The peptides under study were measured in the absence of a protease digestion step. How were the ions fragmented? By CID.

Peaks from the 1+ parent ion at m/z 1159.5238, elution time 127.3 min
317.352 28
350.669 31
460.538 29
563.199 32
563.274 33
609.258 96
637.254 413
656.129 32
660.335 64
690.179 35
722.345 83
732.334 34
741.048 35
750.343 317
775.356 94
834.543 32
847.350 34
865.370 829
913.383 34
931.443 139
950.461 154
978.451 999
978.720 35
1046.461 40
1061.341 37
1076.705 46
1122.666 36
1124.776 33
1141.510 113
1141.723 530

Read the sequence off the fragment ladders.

The precursor m/z of 1159.5238 at charge 1+ translates to a neutral mass of 1158.517 Da.

y series, read from the C-terminus, beginning at water plus a proton (19.018):
y? 660.335: +641.317 = a gap of unknown composition
y? 775.356: +115.021 = D
y? 931.443: +156.087 = maybe R, or G + V; order not shown
y? 1046.461: +115.018 = D
From the final y ion to the whole peptide (MH+): 113.06 = A with the terminal +42.01

b series read N-terminus first; origin at a proton (1.007):
b? 637.254: +636.247 = a gap of unknown composition
b? 750.343: +113.089 = L/I
b? 865.370: +115.027 = D
b? 978.451: +113.081 = L/I
MH+ less water exceeds the last b ion by 163.06, corresponding to Y

Across the two ladders, b 637.254 to the complement of y 660.335: 137.06 = H

So far the sequence reads [+42.0106]-AD<gap 156.087>DHLDLY, with masses in place of the unread parts. Any L could be I.

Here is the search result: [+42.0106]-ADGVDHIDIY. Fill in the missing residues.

GV weighs 156.090, for the gap of 156.087.
Peptide mass: 1158.519 Da (calculated).

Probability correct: 99%
Marked peaks: 978.451 b9; 865.370 b8; 637.254 b6; 750.343 b7; 950.461 a9; 931.443 y8; 1141.510 p-H2O; 609.258 a6; 775.356 y6; 722.345 a7; 660.335 y5; 1046.461 y9; 847.350 b8-H2O; 732.334 b7-H2O